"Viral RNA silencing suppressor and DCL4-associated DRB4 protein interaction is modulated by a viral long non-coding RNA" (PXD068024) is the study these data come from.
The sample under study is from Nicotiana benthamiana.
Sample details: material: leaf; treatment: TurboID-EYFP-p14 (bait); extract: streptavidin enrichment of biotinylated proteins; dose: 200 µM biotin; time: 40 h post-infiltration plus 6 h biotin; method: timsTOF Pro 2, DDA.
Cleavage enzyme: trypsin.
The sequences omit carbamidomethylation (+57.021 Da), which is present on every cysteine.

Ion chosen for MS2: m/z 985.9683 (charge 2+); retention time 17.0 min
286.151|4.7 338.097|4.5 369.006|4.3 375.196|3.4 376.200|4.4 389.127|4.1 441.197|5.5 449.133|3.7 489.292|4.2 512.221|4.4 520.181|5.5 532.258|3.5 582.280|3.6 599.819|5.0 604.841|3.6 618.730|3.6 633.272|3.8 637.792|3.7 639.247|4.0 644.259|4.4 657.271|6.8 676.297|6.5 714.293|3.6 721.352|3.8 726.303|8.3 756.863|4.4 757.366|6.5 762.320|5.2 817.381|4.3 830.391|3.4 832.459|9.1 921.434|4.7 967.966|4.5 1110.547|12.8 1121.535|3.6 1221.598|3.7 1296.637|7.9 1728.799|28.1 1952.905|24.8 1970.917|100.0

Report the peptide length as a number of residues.
A total of 17 residues.

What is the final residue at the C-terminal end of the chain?
R, that is, arginine.

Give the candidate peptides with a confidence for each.
ELSETDSVYDSEKLAER 99%

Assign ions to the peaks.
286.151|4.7 [y2-H2O] 338.097|4.5 [unassigned] 369.006|4.3 [unassigned] 375.196|3.4 [y3] 376.200|4.4 [unassigned] 389.127|4.1 [unassigned] 441.197|5.5 [b4-H2O] 449.133|3.7 [unassigned] 489.292|4.2 [unassigned] 512.221|4.4 [unassigned] 520.181|5.5 [unassigned] 532.258|3.5 [unassigned] 582.280|3.6 [unassigned] 599.819|5.0 [unassigned] 604.841|3.6 [unassigned] 618.730|3.6 [unassigned] 633.272|3.8 [unassigned] 637.792|3.7 [unassigned] 639.247|4.0 [unassigned] 644.259|4.4 [unassigned] 657.271|6.8 [b6-H2O] 676.297|6.5 [unassigned] 714.293|3.6 [unassigned] 721.352|3.8 [unassigned] 726.303|8.3 [unassigned] 756.863|4.4 [y13 2+] 757.366|6.5 [y13 2+ M+1] 762.320|5.2 [b7] 817.381|4.3 [unassigned] 830.391|3.4 [unassigned] 832.459|9.1 [y7] 921.434|4.7 [y16 2+] 967.966|4.5 [unassigned] 1110.547|12.8 [y9] 1121.535|3.6 [unassigned] 1221.598|3.7 [unassigned] 1296.637|7.9 [y11] 1728.799|28.1 [y15] 1952.905|24.8 [unassigned] 1970.917|100.0 [precursor]

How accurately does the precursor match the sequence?
Compared with the calculated m/z (985.9631), the error amounts to +5.3 ppm.

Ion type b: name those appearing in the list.
b7.